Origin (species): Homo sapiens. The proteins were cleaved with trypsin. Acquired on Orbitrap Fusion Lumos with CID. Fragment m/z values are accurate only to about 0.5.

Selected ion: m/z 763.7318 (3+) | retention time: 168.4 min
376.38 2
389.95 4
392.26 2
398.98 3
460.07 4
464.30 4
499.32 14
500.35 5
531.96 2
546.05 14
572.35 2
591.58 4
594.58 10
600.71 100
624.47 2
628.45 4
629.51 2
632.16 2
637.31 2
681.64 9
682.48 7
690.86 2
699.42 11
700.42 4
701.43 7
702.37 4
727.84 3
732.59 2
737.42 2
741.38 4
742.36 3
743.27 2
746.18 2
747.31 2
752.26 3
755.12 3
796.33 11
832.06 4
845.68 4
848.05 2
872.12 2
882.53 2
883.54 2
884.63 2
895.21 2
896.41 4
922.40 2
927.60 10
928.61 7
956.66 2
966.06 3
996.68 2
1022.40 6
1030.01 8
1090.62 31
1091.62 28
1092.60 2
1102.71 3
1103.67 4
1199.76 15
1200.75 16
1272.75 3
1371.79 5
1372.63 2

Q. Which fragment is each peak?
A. 600.71 (y11^2) | 1090.62 (b8) | 1199.76 (y11) | 499.32 (y5) | 546.05 (b8^2) | 699.42 (b5) | 796.33 (b6 or y14^2) | 927.60 (b7) | 594.58 (b9^2) | 681.64 (y12^2 or b5-H2O) | 1030.01 (b17^2) | 928.61 (b7 iso1) | 500.35 (y5 iso1) | 741.38 (y7) | 700.42 (b5 iso1) | 628.45 (y6) | 1102.71 (y10) | 895.21 (y16^2)

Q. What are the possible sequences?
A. [+229.1629]-DVGPTPMYPPTYLEPGIGR
Probability: 99%

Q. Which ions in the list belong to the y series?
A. y5, y6, y7, y10, y11 and y16.

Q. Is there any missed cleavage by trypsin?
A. Missed cleavages: none.

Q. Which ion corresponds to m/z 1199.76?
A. m/z 1199.76, ion y11, the last 11 residues (PPTYLEPGIGR), charge 1+.